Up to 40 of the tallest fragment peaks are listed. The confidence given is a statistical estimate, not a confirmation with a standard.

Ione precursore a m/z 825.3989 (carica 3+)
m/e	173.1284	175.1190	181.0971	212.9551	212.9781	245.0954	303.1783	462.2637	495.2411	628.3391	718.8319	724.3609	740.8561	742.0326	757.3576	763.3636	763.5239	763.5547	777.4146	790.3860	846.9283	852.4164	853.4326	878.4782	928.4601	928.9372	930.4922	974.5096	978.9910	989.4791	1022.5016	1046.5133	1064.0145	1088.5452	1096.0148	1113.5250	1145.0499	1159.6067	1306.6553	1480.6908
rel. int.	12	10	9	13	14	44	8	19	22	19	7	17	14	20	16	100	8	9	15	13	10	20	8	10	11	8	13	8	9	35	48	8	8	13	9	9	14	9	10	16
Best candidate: SVPM[Oxidation]STYLVC[Propionamide]FAVHQFDSVTR
ID confidence: 0.99
Mods: oxidation on M4 and propionamide on C10
Chemical formula: C110H168N28O33S2
Theoretical neutral mass: 2473.1770 Da
Precursor error: -0.9 ppm
Matched intensity: 67%
Bonds covered: 15 of 20
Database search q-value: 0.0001
Protein: Glutamyl aminopeptidase (ENPEP, Q32LQ0)
Order taken from the database: S1-V2, F11-A12, F16-D17, S18-T20
Fragment assignments: y1 (175.1190), int PM[Oxidation] (245.0954), y4 (462.2637), y8++ (495.2411), y6 (724.3609), y12++ (740.8561), y19+++ (763.3636), y13++ (790.3860), y14++ (846.9283), y7 (852.4164), y15++ (928.4601), b9-CH4SO (930.4922), y16++ (978.9910), y8 (989.4791), y17++ (1022.5016), y18-CH4SO++ (1064.0145), y9 (1088.5452), y18++ (1096.0148), y11 (1306.6553), y12 (1480.6908)

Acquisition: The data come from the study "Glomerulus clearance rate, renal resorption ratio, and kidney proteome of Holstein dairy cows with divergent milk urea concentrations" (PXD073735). Source organism: Bos taurus. Experimental condition: strain: German Holstein; material: kidney cortex and medulla; medium: total mixed ration, 15% crude protein. Proteolysis was carried out with trypsin. Run on Q Exactive HF.